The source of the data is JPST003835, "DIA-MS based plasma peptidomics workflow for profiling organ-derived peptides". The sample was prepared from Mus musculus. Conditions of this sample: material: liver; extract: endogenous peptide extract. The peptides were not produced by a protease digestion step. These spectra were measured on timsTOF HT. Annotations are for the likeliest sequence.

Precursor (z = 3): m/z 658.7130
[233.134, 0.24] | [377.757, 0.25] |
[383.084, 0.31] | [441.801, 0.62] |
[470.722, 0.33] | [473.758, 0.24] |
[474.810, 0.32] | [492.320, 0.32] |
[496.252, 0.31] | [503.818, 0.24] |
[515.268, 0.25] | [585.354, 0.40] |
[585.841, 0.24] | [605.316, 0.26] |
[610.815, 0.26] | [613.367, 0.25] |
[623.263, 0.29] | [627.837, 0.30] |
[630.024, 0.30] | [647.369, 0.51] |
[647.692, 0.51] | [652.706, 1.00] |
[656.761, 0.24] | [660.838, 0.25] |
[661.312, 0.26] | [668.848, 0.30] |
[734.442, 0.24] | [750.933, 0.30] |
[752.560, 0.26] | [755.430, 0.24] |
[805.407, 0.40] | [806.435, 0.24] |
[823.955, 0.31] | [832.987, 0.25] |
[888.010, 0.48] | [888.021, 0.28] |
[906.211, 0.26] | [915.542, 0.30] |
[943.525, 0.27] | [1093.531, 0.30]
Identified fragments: 652.71 [p-H2O+++], 441.80 [b8++], 888.01 [y15++], 585.35 [b11++], 492.32 [b9++], 496.25 [y8++], 823.96 [y14++], 943.53 [y16-NH3++], 610.82 [y10++], 377.76 [b7++], 832.99 [b15++]
Likeliest peptide: AQKKLGKKTGEGFYKYK
Match probability: 90%
Mods: none
Calculated mass: 1973.1098 Da
Explained intensity: 35%
Cleavages seen: 7 of 16
Protein match: Hydroxyacyl-coenzyme A dehydrogenase, mitochondrial (Hadh, Q61425)
Organism: Mus musculus
Neutral mass: 1973.117 Da
Residues the ladder does not order: A1-Q2, K4-K7, G10-E11, G12-K15, Y16-K17